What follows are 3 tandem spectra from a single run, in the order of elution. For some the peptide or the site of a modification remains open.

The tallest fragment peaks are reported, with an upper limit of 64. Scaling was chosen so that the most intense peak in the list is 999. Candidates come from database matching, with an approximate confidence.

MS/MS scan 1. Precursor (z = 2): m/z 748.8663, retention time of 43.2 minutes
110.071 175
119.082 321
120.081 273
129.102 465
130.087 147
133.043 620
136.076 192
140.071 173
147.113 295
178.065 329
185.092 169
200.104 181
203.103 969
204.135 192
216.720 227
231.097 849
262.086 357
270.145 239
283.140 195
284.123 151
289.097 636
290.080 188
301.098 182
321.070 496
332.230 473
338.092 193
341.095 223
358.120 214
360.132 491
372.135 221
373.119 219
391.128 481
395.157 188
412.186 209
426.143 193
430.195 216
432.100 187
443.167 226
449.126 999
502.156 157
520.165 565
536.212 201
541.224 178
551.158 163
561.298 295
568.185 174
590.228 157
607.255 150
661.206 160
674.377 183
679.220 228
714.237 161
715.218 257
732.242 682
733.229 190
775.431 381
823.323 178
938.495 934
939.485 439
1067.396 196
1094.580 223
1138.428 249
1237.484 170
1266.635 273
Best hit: TEGDGVYTLNDK(cam)K
ID confidence: likely, 75%
Precursor neutral mass: 1495.718 Da
Peak identities: {"203.10": "a2", "938.50": "y7", "231.10": "b2", "332.23": "y2", "129.10": "y1-18", "775.43": "y6", "147.11": "y1", "561.30": "y4", "1266.64": "y11", "1094.58": "y9", "136.08": "imm(Y)", "674.38": "y5", "541.22": "b6-18", "130.09": "y1-17"}

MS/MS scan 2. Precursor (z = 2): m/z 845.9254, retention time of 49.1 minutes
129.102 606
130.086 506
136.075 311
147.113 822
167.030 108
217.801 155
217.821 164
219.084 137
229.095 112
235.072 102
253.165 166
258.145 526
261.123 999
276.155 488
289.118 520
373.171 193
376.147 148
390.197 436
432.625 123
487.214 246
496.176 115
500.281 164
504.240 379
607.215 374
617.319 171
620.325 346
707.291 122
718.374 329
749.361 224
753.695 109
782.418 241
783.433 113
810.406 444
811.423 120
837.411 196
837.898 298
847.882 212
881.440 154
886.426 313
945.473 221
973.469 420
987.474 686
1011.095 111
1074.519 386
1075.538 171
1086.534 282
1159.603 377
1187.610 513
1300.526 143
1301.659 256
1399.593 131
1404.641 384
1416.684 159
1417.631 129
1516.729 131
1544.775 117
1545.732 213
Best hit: LRTEGD(-h2o)GVYTLNNEK
ID confidence: likely, 80%
Precursor neutral mass: 1689.836 Da
Peak identities: {"147.11": "y1", "129.10": "y1-18", "258.15": "y2-18", "1187.61": "b11", "130.09": "y1-17", "276.16": "y2", "810.41": "b8", "390.20": "y3", "973.47": "b9", "1074.52": "b10", "1404.64": "y13-17", "504.24": "y4", "1159.60": "a11", "718.37": "y6", "136.08": "imm(Y)", "1301.66": "b12", "487.21": "y4-17", "782.42": "a8", "945.47": "a9", "837.41": "prec-17^2+", "373.17": "y3-17", "617.32": "y5", "253.17": "b2-17", "500.28": "b4", "881.44": "y7", "229.10": "int NN"}

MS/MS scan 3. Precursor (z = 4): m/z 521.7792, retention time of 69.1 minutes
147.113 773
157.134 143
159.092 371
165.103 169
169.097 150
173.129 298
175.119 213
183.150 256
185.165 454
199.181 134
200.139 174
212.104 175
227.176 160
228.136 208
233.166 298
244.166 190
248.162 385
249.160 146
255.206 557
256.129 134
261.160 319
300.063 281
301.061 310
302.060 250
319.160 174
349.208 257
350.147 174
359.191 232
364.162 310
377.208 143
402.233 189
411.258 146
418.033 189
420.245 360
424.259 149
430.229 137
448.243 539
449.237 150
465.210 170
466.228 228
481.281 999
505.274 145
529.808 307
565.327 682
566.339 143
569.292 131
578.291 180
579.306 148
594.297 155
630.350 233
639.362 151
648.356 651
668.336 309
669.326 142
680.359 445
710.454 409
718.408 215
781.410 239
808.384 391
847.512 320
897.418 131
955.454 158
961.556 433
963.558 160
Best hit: no confident match
Precursor neutral mass: 2083.088 Da

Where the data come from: Source species: Homo sapiens. Sample conditions: material: wound fluid; clinical group: fingertip amputation wound; treatment: silicone finger cap. The peptides result from digestion with trypsin. These spectra were measured on Q Exactive HF.